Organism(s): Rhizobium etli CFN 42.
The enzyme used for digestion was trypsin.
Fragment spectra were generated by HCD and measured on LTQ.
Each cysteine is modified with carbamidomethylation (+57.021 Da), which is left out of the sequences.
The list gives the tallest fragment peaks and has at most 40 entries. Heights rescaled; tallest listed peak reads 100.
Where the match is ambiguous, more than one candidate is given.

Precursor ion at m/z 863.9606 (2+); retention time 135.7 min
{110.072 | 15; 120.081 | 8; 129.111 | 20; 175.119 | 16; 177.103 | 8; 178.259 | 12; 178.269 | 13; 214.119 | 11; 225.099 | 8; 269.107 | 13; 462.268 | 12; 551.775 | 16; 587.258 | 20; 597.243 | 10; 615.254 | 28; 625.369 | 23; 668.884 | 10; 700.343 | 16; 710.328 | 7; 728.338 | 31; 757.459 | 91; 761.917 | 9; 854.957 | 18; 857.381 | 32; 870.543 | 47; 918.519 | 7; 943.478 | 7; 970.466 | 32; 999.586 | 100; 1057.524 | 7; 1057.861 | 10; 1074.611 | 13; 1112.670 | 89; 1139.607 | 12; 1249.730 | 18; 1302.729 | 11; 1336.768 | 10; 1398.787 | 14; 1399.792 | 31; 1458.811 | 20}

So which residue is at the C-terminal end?
The residue is arginine (R).

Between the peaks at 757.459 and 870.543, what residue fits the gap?
A difference of 113.084 is observed; it matches leucine or isoleucine (L/I), residue mass 113.084.

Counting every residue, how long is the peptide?
16 amino acid residues.

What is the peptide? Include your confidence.
GFADSHLELPVVTVSR
Probability correct: 99%

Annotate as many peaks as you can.
110.072 H immonium, 120.081 F immonium, 175.119 y1, 177.103 a2, 225.099 SH internal, 462.268 y4, 587.258 a6, 597.243 b6-H2O, 615.254 b6, 625.369 y11++, 668.884 y12++, 700.343 a7, 710.328 b7-H2O, 728.338 b7, 757.459 y7, 761.917 y14++, 854.957 p-H2O++, 857.381 b8, 870.543 y8, 970.466 b9, 999.586 y9, 1112.670 y10, 1249.730 y11, 1336.768 y12

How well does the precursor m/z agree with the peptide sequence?
Taking 863.9598 as the calculated m/z, the error equals +1.0 ppm.

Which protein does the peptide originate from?
beta-N-acetylhexosaminidase (RHE_CH01820, Q2K973), residues 198 to 213.

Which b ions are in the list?
b6, b7, b8 and b9.

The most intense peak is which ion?
What appears at m/z 999.586 is y9, namely the last 9 residues (ELPVVTVSR), charge 1+.